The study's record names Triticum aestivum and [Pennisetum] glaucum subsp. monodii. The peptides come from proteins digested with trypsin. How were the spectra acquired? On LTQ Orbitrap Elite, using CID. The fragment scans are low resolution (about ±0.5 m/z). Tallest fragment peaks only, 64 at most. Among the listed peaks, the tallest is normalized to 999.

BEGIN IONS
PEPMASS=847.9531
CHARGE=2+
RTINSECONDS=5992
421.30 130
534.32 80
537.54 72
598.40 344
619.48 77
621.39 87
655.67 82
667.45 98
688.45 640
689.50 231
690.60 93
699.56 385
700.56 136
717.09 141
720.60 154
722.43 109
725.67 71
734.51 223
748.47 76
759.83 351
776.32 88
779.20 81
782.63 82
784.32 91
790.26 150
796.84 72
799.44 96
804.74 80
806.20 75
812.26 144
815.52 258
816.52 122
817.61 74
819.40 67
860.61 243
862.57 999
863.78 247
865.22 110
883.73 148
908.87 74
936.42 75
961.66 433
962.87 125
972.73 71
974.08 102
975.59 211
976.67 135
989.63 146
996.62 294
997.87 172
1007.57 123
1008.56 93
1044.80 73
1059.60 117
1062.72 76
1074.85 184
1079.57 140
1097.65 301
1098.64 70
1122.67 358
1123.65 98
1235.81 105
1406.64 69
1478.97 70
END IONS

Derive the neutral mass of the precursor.
(m/z − 1.00728) × 2 = 1693.892 Da.

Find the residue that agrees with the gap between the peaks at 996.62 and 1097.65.
The residue mass of threonine (T) is 101.05, which matches the gap of 101.03.

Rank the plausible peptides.
DFTQELVYTPLVAAK (99%)

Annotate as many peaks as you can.
mz,ion
598.40,y6+
621.39,b5+
699.56,y7+
700.56,y7+ isotope
717.09,y13++
734.51,b6+
815.52,b7-H2O+
862.57,y8+
961.66,y9+
996.62,b8+
1074.85,y10+
1079.57,b9-H2O+
1097.65,b9+
1098.64,b9+ isotope